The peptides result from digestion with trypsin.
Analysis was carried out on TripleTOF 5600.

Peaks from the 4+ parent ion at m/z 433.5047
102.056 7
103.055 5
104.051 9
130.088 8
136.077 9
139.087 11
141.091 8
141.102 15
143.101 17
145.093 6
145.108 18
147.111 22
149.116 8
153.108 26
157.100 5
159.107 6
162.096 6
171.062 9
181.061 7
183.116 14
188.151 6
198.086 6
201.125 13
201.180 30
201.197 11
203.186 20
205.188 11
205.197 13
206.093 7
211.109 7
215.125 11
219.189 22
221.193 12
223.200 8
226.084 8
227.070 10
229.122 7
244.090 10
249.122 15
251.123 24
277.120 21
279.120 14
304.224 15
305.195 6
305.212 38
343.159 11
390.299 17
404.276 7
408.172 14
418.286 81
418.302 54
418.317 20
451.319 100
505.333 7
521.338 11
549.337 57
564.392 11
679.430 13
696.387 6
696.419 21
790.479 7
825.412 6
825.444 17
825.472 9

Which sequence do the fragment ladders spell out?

Since the precursor at m/z 433.5047 has charge 4+, its neutral mass is 1729.990 Da.

Beginning at water plus a proton (19.018), read the y ions from the C-terminus:
y1 451.319: +432.301 = K(+304.21)
y2 564.392: +113.073 = L/I
y3 679.430: +115.038 = D
Remaining mass between the last y ion and MH+: 1051.57 = a gap of unknown composition

b ions read from the N-terminal end; the starting point is a proton (1.007):
b1 418.302: +417.295 = L/I with the terminal +304.21
b2 549.337: +131.035 = M
b3 696.419: +147.082 = F
b4 825.444: +129.025 = E

The complement of y 679.430 lies 227.13 from b 825.444: maybe A + R, or L/I + N, or Q + V; order not shown

Reading, N- to C-terminus: [+304.2054]-LMFE<227.13>DLK[+304.2054] (unresolved stretches are given as masses). Each L may be isoleucine.

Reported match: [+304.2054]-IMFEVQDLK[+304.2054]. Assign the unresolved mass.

Gap 227.13 -> VQ (227.127)
Calculated mass 1729.990 Da; observed 1729.990 Da.

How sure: confident
Peak labels:
imm. E	102.056
imm. M	104.051
intact tag	305.212
a1+	390.299
b1+	418.302
y1+	451.319
a2+	521.338
b2+	549.337
y2+	564.392
y3+	679.430
b3+	696.419
b4+	825.444